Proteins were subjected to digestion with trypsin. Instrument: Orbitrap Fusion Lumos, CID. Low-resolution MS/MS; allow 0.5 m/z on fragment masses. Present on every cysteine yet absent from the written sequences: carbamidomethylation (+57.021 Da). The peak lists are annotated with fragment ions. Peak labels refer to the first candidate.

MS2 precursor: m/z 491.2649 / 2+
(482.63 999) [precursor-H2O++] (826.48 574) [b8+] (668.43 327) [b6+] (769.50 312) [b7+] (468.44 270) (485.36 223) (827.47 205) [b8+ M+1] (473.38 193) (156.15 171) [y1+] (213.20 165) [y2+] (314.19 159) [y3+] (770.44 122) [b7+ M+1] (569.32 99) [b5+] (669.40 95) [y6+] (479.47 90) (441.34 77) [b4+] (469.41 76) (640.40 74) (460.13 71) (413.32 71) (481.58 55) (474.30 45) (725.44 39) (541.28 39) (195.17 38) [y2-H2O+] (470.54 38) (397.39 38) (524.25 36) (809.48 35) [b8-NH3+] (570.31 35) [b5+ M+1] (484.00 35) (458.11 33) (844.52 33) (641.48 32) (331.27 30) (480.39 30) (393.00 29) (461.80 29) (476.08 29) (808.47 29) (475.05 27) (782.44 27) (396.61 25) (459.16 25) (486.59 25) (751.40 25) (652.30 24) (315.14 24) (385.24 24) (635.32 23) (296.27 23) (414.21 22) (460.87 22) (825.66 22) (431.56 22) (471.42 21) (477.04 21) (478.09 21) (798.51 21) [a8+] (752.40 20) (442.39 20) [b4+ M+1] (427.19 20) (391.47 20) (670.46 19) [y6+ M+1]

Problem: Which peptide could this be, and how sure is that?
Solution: RGVQQVTGH
Confidence: confident, 99%

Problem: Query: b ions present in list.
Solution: b4, b5, b6, b7 and b8.

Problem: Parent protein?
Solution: NADH dehydrogenase [ubiquinone] 1 alpha subcomplex subunit 12 (Ndufa12, Q7TMF3), residues 9 to 17.